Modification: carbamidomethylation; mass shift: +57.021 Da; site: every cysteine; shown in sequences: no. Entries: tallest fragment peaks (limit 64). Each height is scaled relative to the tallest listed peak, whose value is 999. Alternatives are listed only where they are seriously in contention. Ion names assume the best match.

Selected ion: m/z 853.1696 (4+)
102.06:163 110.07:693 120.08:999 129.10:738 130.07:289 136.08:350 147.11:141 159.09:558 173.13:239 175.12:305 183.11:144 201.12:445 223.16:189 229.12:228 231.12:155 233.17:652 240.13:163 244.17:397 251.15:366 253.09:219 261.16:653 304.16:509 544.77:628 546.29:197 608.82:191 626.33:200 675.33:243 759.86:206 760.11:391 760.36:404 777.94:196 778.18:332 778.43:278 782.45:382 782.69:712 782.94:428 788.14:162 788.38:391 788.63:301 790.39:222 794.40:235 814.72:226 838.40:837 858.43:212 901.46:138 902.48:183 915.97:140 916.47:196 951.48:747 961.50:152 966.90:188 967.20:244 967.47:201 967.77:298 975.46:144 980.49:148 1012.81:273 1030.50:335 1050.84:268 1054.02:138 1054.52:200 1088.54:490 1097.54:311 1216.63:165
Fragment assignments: 120.08 imm F, 838.40 y6, 951.48 y7, 110.07 imm H, 261.16 b2, 233.17 a2, 544.77 y8^2+, 159.09 imm W, 304.16 y2, 1088.54 y8, 760.36 y23^4+ 2nd isotope, 760.11 y23^4+ isotope, 251.15 internal LH, 136.08 imm Y, 1030.50 b8, 1097.54 y17^2+, 175.12 y1, 1012.81 y23^3+, 675.33 y5, 253.09 internal HD, 759.86 y23^4+, 1054.52 y16^2+ isotope, 626.33 b5, 546.29 y4, 916.47 y14^2+ isotope, 608.82 y9^2+, 223.16 internal LH-28, 1216.63 y9, 102.06 imm E, 980.49 y15^2+, 915.97 y14^2+, 1054.02 y16^2+, 901.46 b7
Rank 1: FLLHDFQEWSFEKDELEKHLYELEER
ID confidence: 99%
PTMs: none
Theoretical neutral mass: 3408.6303 Da
Matched intensity: 58%
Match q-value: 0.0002
Protein match: Osmiophilic body protein G377 (PF3D7_1250100, Q8I4T3)
Protein positions: 1515-1540
Organism: Plasmodium falciparum
Precursor neutral mass: 3408.649 Da
Residues whose order the peaks leave open: F1-L2, H4-D5, F6-Q7, K13-E17, L23-E24

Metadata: The sample was taken from Plasmodium falciparum 3D7. Sample conditions: strain: 3D7; material: gametocytes; extract: acid-extracted histones, in-gel digest. The proteins had been digested by trypsin. Analysis was carried out on Q Exactive Plus.